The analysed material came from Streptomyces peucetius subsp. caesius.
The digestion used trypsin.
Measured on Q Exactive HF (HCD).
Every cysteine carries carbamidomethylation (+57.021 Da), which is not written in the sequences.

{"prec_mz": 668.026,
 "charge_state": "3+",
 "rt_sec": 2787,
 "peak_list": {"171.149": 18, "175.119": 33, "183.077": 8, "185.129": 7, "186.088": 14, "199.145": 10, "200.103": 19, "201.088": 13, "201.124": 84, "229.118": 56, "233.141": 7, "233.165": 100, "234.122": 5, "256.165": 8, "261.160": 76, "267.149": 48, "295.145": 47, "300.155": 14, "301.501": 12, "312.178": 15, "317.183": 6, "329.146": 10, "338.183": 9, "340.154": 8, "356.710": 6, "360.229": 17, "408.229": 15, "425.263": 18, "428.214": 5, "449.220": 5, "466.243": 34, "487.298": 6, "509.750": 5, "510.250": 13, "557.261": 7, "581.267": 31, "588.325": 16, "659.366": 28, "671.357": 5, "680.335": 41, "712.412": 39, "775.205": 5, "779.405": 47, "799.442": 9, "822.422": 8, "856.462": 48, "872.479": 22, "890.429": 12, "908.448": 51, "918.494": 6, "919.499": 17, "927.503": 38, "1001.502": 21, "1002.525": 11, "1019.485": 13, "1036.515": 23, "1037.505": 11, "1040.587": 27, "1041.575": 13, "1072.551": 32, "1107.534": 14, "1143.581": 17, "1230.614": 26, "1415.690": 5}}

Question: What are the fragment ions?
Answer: 175.119 is y1+ +R | 312.178 is y2+ +H | 425.263 is y3+ +L | 588.325 is y4+ +Y | 659.366 is y5+ +A | 872.479 is y7+ +NV | 1001.502 is y8+ +E | 1072.551 is y9+ +A | 1143.581 is y10+ +A | 1230.614 is y11+ +S | 1415.690 is y13+ +GQ | 261.160 is b2+ +FI | 360.229 is b3+ +V | 408.229 is y3-NH3+ | 233.165 is a2+ | 186.088 is internal-GAG | 256.165 is internal-VVG

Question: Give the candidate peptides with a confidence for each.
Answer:
#1 FIVVGAGQSAAENVAYLHR [0.99]

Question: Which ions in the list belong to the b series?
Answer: b2 and b3.

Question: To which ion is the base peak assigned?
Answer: For m/z 233.165, the assignment is a2+: the first 2 residues (FI), charge 1+, minus CO.

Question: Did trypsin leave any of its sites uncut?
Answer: None.

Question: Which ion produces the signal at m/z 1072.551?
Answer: Identity of m/z 1072.551: y9+ - the last 9 residues (AENVAYLHR), charge 1+.